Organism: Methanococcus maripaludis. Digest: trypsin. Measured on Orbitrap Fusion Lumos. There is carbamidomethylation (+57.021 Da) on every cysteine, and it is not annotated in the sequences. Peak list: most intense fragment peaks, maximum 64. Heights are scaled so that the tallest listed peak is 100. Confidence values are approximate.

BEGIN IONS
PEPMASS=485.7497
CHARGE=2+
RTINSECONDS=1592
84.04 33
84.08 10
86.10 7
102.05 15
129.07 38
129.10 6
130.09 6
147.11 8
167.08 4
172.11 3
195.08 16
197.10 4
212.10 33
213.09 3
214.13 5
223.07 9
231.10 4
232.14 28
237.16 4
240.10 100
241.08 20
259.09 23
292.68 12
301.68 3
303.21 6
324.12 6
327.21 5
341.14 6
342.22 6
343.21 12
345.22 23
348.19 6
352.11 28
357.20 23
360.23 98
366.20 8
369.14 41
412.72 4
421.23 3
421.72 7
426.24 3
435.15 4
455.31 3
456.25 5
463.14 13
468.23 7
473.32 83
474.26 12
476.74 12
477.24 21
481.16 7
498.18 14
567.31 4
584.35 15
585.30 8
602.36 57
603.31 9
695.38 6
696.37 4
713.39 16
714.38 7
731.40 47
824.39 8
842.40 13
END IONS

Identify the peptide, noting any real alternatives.
[-17.0265]-QQEELGRK
Conf.: 0.99
Close rivals: n/a

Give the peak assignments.
84.04 a1; 84.08 imm. K-17; 86.10 imm. L/I; 102.05 imm. E; 129.10 y1-18; 130.09 y1-17; 147.11 y1; 212.10 a2; 214.13 internal GR; 223.07 b2-17; 231.10 internal EE-28; 237.16 y4^2; 240.10 b2; 241.08 internal EE-18; 259.09 internal EE; 292.68 y5-18^2; 301.68 y5^2; 303.21 y2; 327.21 internal LGR; 341.14 a3; 342.22 y3-18; 343.21 y3-17; 352.11 b3-17; 357.20 y6-18^2; 360.23 y3; 366.20 y6^2; 369.14 b3; 421.23 y7-18^2; 421.72 y7-17^2; 455.31 y4-18; 456.25 internal ELGR; 473.32 y4; 476.74 prec-18^2; 477.24 prec-17^2; 481.16 b4-17; 498.18 b4; 584.35 y5-18; 602.36 y5; 713.39 y6-18; 714.38 y6-17; 731.40 y6; 824.39 b7

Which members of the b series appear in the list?
b2, b3, b4 and b7.

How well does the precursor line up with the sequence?
The expected m/z is 485.7513, making the error -3.2 ppm.

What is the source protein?
Hydrogenase maturation factor HypA (hypA, Q6M0H0), residues 20 to 27.

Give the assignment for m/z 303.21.
m/z 303.21 corresponds to y2, i.e. the last 2 residues (RK), charge 1+.